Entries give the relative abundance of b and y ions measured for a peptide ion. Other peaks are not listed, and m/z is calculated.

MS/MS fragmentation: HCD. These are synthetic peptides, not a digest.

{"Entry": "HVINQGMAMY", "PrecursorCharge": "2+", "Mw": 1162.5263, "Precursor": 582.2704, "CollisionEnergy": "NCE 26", "peakList": [
  {"mz": 182.081, "intensity": 440, "assignment": "y1+"},
  {"mz": 237.135, "intensity": 20, "assignment": "b2+"},
  {"mz": 296.664, "intensity": 20, "assignment": "b5++"},
  {"mz": 313.122, "intensity": 280, "assignment": "y2+"},
  {"mz": 325.174, "intensity": 140, "assignment": "b6++"},
  {"mz": 350.219, "intensity": 30, "assignment": "b3+"},
  {"mz": 384.159, "intensity": 50, "assignment": "y3+"},
  {"mz": 390.695, "intensity": 290, "assignment": "b7++"},
  {"mz": 426.213, "intensity": 270, "assignment": "b8++"},
  {"mz": 464.262, "intensity": 20, "assignment": "b4+"},
  {"mz": 592.320, "intensity": 50, "assignment": "b5+"},
  {"mz": 649.342, "intensity": 260, "assignment": "b6+"},
  {"mz": 780.382, "intensity": 350, "assignment": "b7+"},
  {"mz": 851.419, "intensity": 999, "assignment": "b8+"},
  {"mz": 982.460, "intensity": 370, "assignment": "b9+"}
]}

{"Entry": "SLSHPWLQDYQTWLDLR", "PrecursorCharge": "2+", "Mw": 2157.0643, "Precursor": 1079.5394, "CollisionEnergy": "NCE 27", "peakList": [
  {"mz": 175.119, "intensity": 100, "assignment": "y1+"},
  {"mz": 288.203, "intensity": 939, "assignment": "y2+"},
  {"mz": 403.230, "intensity": 90, "assignment": "y3+"},
  {"mz": 425.214, "intensity": 999, "assignment": "b4+"},
  {"mz": 516.314, "intensity": 70, "assignment": "y4+"},
  {"mz": 522.267, "intensity": 60, "assignment": "b5+"},
  {"mz": 702.393, "intensity": 80, "assignment": "y5+"},
  {"mz": 708.346, "intensity": 130, "assignment": "b6+"},
  {"mz": 803.441, "intensity": 140, "assignment": "y6+"},
  {"mz": 821.430, "intensity": 200, "assignment": "b7+"},
  {"mz": 867.436, "intensity": 569, "assignment": "y13++"},
  {"mz": 931.500, "intensity": 70, "assignment": "y7+"},
  {"mz": 935.965, "intensity": 230, "assignment": "y14++"},
  {"mz": 949.489, "intensity": 130, "assignment": "b8+"},
  {"mz": 979.481, "intensity": 220, "assignment": "y15++"},
  {"mz": 1064.516, "intensity": 200, "assignment": "b9+"},
  {"mz": 1094.563, "intensity": 340, "assignment": "y8+"},
  {"mz": 1209.590, "intensity": 170, "assignment": "y9+"},
  {"mz": 1227.579, "intensity": 50, "assignment": "b10+"},
  {"mz": 1337.648, "intensity": 300, "assignment": "y10+"},
  {"mz": 1355.638, "intensity": 70, "assignment": "b11+"},
  {"mz": 1450.733, "intensity": 230, "assignment": "y11+"},
  {"mz": 1456.686, "intensity": 20, "assignment": "b12+"},
  {"mz": 1636.812, "intensity": 140, "assignment": "y12+"},
  {"mz": 1642.765, "intensity": 20, "assignment": "b13+"},
  {"mz": 1733.865, "intensity": 969, "assignment": "y13+"},
  {"mz": 1755.849, "intensity": 20, "assignment": "b14+"},
  {"mz": 1870.923, "intensity": 190, "assignment": "y14+"}
]}

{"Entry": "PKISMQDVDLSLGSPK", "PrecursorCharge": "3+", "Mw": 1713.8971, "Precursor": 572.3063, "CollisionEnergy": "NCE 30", "peakList": [
  {"mz": 147.113, "intensity": 140, "assignment": "y1+"},
  {"mz": 226.155, "intensity": 190, "assignment": "b2+"},
  {"mz": 244.166, "intensity": 330, "assignment": "y2+"},
  {"mz": 251.155, "intensity": 30, "assignment": "y5++"},
  {"mz": 331.198, "intensity": 110, "assignment": "y3+"},
  {"mz": 339.239, "intensity": 60, "assignment": "b3+"},
  {"mz": 351.213, "intensity": 30, "assignment": "y7++"},
  {"mz": 388.219, "intensity": 230, "assignment": "y4+"},
  {"mz": 400.702, "intensity": 539, "assignment": "b7++"},
  {"mz": 450.236, "intensity": 30, "assignment": "b8++"},
  {"mz": 501.303, "intensity": 250, "assignment": "y5+"},
  {"mz": 507.750, "intensity": 410, "assignment": "b9++"},
  {"mz": 557.312, "intensity": 70, "assignment": "b5+"},
  {"mz": 588.335, "intensity": 839, "assignment": "y6+"},
  {"mz": 607.808, "intensity": 40, "assignment": "b11++"},
  {"mz": 685.370, "intensity": 80, "assignment": "b6+"},
  {"mz": 701.419, "intensity": 350, "assignment": "y7+"},
  {"mz": 800.397, "intensity": 460, "assignment": "b7+"},
  {"mz": 809.429, "intensity": 40, "assignment": "y15++"},
  {"mz": 816.446, "intensity": 999, "assignment": "y8+"},
  {"mz": 899.466, "intensity": 100, "assignment": "b8+"},
  {"mz": 915.515, "intensity": 130, "assignment": "y9+"},
  {"mz": 1014.492, "intensity": 260, "assignment": "b9+"},
  {"mz": 1030.542, "intensity": 170, "assignment": "y10+"}
]}